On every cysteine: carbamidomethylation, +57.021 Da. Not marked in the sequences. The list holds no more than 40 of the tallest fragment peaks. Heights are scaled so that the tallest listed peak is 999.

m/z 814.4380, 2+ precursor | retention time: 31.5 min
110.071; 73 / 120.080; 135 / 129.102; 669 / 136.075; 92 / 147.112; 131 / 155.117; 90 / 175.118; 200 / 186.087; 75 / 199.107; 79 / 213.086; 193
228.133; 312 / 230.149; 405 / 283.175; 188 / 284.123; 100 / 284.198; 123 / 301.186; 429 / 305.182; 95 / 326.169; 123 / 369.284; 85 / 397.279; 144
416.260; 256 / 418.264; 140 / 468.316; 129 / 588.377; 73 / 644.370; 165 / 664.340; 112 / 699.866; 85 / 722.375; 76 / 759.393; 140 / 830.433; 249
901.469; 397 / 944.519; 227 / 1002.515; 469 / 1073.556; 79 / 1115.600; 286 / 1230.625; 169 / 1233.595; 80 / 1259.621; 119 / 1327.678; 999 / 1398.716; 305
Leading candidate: TKAPDLTAADIDAAVR
Confidence in the match: 0.99
Could also be: none in contention
Modifications: none | Formula: C69H118N20O25 | Intensity explained: 64% | Bonds covered: 11 of 15 | Precursor neutral mass: 1626.861 Da | Order not fixed by the main ion series: T1-K2, I11-D12, A13-V15
Peak assignments:
  175.118 y1
  213.086 PD internal
  230.149 b2
  283.175 b3-18
  284.123 APD internal
  301.186 b3
  326.169 PDL internal
  416.260 y4
  644.370 y6
  664.340 y13(2+)
  699.866 y14(2+)
  759.393 y7
  830.433 y8
  901.469 y9
  1002.515 y10
  1115.600 y11
  1230.625 y12
  1327.678 y13
  1398.716 y14

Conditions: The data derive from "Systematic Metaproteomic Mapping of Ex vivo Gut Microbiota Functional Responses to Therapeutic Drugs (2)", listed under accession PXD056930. The sample: organism: human gut metagenome; material: feces (ex vivo cultured gut microbiota). Cleaved with trypsin. Spectra were recorded on Orbitrap Exploris 480 using HCD fragmentation.